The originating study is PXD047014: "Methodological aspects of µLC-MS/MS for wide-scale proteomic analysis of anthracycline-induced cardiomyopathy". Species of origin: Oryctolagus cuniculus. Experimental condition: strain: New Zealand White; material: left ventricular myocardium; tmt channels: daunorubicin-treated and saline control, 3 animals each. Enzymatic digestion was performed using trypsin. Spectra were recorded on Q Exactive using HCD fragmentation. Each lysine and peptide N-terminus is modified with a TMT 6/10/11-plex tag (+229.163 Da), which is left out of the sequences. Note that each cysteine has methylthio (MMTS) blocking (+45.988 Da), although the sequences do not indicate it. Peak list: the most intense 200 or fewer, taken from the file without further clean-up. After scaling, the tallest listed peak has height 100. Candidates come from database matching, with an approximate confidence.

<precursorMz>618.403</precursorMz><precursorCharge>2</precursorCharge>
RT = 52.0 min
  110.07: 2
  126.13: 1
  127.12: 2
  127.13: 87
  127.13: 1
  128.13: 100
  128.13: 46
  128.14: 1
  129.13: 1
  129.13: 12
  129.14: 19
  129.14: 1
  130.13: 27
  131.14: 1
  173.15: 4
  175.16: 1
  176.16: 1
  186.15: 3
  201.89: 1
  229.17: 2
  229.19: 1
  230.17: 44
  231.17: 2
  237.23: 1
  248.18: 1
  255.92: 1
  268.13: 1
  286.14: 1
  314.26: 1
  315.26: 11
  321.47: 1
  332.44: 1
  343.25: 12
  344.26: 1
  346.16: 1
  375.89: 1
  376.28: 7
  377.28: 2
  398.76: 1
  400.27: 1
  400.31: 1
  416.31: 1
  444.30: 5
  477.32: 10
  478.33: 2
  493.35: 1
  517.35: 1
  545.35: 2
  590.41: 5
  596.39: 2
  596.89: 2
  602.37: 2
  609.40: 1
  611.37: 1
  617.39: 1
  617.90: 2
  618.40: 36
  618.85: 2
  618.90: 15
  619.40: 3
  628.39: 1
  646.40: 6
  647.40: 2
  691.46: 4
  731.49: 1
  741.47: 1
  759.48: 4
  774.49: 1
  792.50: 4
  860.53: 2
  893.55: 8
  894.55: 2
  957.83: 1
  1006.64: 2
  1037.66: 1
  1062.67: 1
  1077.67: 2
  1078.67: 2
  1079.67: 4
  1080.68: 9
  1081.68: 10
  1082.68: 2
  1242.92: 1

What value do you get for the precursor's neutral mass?
The value is 1234.791 Da, the product of (m/z − 1.00728) and 2.

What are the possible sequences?
ITTTITK
Estimated confidence: 0.99
Lower-ranked matches: n/a

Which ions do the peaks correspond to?
tag reporter	126.13
tag reporter	127.12
tag reporter	127.13
tag reporter	127.13
tag reporter	128.13
tag reporter	128.13
tag reporter	128.14
tag reporter	129.13
tag reporter	129.13
tag reporter	129.14
tag reporter	129.14
tag reporter	130.13
tag reporter	131.14
whole tag	230.17
whole tag iso1	231.17
a1	315.26
b1	343.25
b1 iso1	344.26
y1	376.28
y1 iso1	377.28
a2	416.31
b2	444.30
y2	477.32
y2 iso1	478.33
a3	517.35
b3	545.35
y3	590.41
prec-H2O^2	609.40
prec^2	618.40
prec^2 iso1	618.90
prec^2 iso2	619.40
b4-H2O	628.39
b4	646.40
b4 iso1	647.40
y4	691.46
a5	731.49
b5-H2O	741.47
b5	759.48
y5-H2O	774.49
y5	792.50
b6	860.53
y6	893.55
y6 iso1	894.55

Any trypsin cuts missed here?
None.

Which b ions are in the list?
b1, b2, b3, b4, b5 and b6.

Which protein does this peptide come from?
Alpha-2-macroglobulin (A2M, Q7SIH1, Bos taurus), residues 343 to 349; the same sequence is also encoded elsewhere (other genes: 1).